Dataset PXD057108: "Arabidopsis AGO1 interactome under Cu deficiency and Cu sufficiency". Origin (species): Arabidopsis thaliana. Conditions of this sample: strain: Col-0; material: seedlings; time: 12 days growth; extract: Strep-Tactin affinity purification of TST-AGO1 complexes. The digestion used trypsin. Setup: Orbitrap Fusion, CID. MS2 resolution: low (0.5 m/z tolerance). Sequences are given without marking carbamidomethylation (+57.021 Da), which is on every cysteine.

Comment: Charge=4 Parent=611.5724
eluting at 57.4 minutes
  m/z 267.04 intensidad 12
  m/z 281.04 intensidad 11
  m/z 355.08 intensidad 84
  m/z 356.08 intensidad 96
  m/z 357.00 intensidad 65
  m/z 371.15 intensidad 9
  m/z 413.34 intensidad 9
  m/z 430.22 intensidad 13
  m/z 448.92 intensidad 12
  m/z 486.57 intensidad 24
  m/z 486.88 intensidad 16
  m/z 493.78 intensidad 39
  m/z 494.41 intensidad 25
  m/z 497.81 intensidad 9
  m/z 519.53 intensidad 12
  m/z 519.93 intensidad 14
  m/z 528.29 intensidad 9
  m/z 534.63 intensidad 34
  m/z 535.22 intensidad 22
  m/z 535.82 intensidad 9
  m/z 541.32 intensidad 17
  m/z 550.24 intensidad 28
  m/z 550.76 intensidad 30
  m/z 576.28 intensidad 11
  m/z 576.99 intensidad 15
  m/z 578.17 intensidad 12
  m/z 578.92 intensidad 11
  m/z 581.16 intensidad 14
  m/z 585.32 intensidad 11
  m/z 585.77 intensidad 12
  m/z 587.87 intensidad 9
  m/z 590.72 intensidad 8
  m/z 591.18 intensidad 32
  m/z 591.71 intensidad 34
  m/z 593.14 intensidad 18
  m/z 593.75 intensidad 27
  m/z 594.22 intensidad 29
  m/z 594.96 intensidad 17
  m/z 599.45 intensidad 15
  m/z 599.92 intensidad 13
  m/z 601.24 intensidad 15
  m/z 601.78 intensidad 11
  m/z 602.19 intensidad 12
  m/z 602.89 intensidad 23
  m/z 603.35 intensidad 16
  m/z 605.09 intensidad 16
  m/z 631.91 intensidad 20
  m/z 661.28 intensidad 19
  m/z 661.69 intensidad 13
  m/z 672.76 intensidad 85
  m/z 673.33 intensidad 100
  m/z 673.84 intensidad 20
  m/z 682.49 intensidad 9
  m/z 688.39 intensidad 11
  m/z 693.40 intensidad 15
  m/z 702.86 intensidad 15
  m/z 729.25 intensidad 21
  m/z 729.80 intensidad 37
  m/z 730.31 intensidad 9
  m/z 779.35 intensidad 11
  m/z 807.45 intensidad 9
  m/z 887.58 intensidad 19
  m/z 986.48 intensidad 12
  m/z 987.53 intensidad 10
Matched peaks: y6(2+) 356.08; y10(2+) 591.71; y11(2+) +Y 673.33; y12(2+) +L 729.80; b5 528.29; b8 +PYV 887.58; b9 +V 986.48; b9(2+) 493.78; b10(2+) +L 550.24; b11(2+) +Y 631.91; b12(2+) +L 688.39; y6-17 693.40; y7-18 807.45
Candidate: NGDLKPYVVLYLDQDHPLSTR
Posterior probability: 90%
Alternatives: none close
Formula: C110H171N29O34
Calculated monoisotopic mass: 2442.2543 Da
Mass error: +2.5 ppm
Intensity explained: 30%
Bonds covered: 7 of 20
Measured neutral mass: 2442.260 Da
Order taken from the database: N1-K5, P6-V8, D13-D15, H16-R21